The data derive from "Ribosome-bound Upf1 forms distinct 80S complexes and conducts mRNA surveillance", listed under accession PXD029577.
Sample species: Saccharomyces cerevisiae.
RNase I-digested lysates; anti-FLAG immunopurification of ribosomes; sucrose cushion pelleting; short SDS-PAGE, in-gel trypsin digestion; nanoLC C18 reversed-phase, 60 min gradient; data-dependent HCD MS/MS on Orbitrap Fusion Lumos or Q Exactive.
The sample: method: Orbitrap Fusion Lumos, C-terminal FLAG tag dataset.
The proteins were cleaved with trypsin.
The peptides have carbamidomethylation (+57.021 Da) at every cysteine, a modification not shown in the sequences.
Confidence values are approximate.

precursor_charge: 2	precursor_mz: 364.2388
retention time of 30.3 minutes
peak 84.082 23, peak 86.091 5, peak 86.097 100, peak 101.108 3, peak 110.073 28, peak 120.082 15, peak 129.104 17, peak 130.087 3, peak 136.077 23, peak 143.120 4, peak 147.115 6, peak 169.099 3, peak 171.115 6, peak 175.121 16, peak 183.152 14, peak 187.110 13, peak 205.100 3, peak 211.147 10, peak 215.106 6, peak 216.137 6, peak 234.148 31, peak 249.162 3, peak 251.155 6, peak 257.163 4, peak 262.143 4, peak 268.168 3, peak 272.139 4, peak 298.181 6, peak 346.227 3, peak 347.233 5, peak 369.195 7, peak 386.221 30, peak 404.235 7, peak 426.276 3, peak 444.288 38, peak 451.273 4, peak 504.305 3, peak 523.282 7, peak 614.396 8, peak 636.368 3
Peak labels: 84.082 is imm. K-NH3, 86.097 is imm. L/I, 101.108 is imm. K, 129.104 is y1-H2O, 130.087 is y1-NH3, 143.120 is a2, 147.115 is y1, 171.115 is b2, 183.152 is int IP-CO, 211.147 is int IP, 216.137 is y2-H2O, 234.148 is y2, 268.168 is int GIP, 298.181 is int PLS, 347.233 is y3, 426.276 is y4-H2O, 444.288 is y4, 614.396 is y6
Peptide call: LGIPLSK
Certainty: 98%
Formula: C34H62N8O9
Monoisotopic mass: 726.4640 Da
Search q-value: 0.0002
Protein match: Ribose-phosphate pyrophosphokinase 4 (PRS4, P38063)
Taxon: Saccharomyces cerevisiae
Observed mass: 726.463 Da
Order not shown by the fragments: none